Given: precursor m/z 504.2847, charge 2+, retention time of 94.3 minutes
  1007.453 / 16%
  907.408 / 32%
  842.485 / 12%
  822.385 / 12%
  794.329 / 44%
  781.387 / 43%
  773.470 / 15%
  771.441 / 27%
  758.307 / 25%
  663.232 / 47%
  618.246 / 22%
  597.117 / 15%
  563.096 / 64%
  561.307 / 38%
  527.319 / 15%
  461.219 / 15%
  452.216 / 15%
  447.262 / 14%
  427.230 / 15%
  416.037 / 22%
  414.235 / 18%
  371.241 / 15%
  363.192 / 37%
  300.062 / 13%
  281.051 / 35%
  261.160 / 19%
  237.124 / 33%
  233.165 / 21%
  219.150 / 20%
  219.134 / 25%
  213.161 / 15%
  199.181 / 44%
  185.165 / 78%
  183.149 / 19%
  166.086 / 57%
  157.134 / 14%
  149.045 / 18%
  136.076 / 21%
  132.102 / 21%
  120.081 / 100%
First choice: SKITMPIAF
Est. probability: 0.90
Modifications: none; Molecular formula: C47H78N10O12S; Calculated monoisotopic mass: 1006.5521 Da; Share of listed intensity explained: 25%; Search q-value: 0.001; Organism: Homo sapiens
Peaks accounted for:
- 166.086: y(1)
- 237.124: y(2)
- 447.262: y(4)
- 561.307: b(5)
- 771.441: b(7)
- 842.485: b(8)
- 120.081: immonium F

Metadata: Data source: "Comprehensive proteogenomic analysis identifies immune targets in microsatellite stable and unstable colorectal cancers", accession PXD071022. The specimen is from Homo sapiens. Recorded for this sample: material: primary tumor tissue (colon); clinical group: colorectal adenocarcinoma; extract: HLA class I peptides (W6/32 immunoprecipitation). The peptides were not produced by a protease digestion step. Tandem mass spectra were obtained on Orbitrap Ascend.